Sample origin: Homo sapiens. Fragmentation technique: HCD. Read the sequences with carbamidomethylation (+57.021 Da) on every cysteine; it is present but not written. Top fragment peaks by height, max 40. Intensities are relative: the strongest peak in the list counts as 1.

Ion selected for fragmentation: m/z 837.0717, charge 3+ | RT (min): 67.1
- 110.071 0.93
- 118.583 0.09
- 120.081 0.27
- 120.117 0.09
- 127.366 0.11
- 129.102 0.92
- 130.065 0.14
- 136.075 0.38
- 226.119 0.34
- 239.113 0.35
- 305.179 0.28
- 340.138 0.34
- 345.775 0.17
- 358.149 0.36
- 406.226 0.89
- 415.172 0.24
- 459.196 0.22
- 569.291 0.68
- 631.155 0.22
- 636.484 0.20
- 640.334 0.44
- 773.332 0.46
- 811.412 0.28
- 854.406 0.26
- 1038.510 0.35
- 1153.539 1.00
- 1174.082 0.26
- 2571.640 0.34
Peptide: YGHTWQVQDKIDANNVAYTTGK
Assignment confidence: fairly confident, 90%
PTMs: none
Molecular formula: C111H165N31O36
Share of listed intensity explained: 72%
Bond coverage: 9 of 21
Organism: Homo sapiens
Neutral mass: 2508.193 Da
What each peak is:
- 110.071 0.93 "immonium H"
- 118.583 0.09 "none"
- 120.081 0.27 "none"
- 120.117 0.09 "none"
- 127.366 0.11 "none"
- 129.102 0.92 "y1-H2O"
- 130.065 0.14 "none"
- 136.075 0.38 "immonium Y"
- 226.119 0.34 "none"
- 239.113 0.35 "int. HT"
- 305.179 0.28 "y3"
- 340.138 0.34 "b3-H2O"
- 345.775 0.17 "none"
- 358.149 0.36 "b3"
- 406.226 0.89 "y4"
- 415.172 0.24 "none"
- 459.196 0.22 "b4"
- 569.291 0.68 "y5"
- 631.155 0.22 "none"
- 636.484 0.20 "none"
- 640.334 0.44 "y6"
- 773.332 0.46 "b6"
- 811.412 0.28 "none"
- 854.406 0.26 "none"
- 1038.510 0.35 "y10"
- 1153.539 1.00 "y11"
- 1174.082 0.26 "none"
- 2571.640 0.34 "none"